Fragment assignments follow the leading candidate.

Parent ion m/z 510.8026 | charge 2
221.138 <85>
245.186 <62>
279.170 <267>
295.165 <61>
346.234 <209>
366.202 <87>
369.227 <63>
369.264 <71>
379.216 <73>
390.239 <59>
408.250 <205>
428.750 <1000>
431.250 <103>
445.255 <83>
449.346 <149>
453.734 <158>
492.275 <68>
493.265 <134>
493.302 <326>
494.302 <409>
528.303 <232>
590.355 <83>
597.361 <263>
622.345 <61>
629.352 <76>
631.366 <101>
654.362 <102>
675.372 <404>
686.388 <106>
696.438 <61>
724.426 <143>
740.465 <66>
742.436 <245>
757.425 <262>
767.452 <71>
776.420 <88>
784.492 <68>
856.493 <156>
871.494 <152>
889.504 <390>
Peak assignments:
- 889.504: b8
- 493.302: y4
- 279.170: y2
- 742.436: b7
- 528.303: b5
- 871.494: b8-H2O
- 724.426: b7-H2O
- 629.352: b6
- 622.345: y5
Proposed peptides: {"ALLTETIFL": 0.60, "ALETLFTLL": 0.35}
More than one peptide fits the precursor and some of the fragments.
Observed mass: 1019.591 Da

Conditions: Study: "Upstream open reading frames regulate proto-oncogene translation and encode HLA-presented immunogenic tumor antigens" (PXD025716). Species of origin: Homo sapiens. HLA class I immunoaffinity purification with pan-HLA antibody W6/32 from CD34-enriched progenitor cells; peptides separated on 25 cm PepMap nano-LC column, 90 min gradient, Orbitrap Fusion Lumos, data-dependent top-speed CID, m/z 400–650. The sample: material: CD34-enriched hematopoietic progenitor cells from mobilized blood; clinical group: benign (no hematological malignancy); extract: HLA class I peptides (W6/32 immunoaffinity); method: nano-LC-MS/MS, Orbitrap Fusion Lumos, CID, positive. Sample preparation did not include digestion with a protease. The peptide ions were fragmented by CID.